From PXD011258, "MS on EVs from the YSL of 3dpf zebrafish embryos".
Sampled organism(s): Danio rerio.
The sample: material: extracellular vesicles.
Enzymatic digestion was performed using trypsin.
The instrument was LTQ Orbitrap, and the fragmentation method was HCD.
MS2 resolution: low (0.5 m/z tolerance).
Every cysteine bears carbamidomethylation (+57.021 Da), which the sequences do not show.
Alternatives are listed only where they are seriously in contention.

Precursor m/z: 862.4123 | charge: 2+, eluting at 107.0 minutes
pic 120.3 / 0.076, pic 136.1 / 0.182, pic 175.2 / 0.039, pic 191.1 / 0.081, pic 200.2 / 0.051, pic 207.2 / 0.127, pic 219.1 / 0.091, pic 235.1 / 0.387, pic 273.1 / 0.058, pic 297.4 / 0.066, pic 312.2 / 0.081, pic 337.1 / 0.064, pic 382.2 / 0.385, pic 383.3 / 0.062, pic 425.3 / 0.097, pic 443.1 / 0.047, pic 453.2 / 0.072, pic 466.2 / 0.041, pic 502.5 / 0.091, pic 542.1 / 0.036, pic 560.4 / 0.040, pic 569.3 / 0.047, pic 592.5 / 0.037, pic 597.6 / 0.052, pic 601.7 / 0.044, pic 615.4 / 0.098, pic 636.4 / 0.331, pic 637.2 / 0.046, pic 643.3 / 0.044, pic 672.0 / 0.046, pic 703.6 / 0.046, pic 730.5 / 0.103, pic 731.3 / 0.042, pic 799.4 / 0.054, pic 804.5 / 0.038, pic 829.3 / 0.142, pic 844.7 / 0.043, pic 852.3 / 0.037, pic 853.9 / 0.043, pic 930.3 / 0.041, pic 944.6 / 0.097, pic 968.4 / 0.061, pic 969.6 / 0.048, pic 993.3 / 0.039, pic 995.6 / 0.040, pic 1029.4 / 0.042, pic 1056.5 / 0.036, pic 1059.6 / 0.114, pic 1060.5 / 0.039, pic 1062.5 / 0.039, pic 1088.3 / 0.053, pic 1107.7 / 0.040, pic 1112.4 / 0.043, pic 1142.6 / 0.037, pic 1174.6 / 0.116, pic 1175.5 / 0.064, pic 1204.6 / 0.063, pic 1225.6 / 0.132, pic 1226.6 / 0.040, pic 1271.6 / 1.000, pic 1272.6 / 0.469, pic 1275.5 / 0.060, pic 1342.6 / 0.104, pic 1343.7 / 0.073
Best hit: YAFAPDDDVDILS[Formyl]VR (0.85) or other (0.15)
Modifications: formylation on S13; Calculated monoisotopic mass: 1722.8101 Da; Bonds covered: 11 of 14; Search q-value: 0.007; Taxon: Danio rerio; Stretches of unproven order: Y1-A2, L12-V14
Ion assignments: 1271.6 = y11, 1272.6 = y11 isotope, 235.1 = b2, 382.2 = b3, 636.4 = y11(2+), 829.3 = y7, 207.2 = a2, 1174.6 = y10, 1059.6 = y9, 1342.6 = y12, 730.5 = y6, 615.4 = y5, 944.6 = y8, 425.3 = a4, 502.5 = y4, 1343.7 = y12 isotope, 453.2 = b4, 1175.5 = y10 isotope, 1204.6 = b11-18, 383.3 = b3 isotope, 672.0 = y12(2+), 731.3 = y6 isotope, 1060.5 = y9 isotope, 175.2 = y1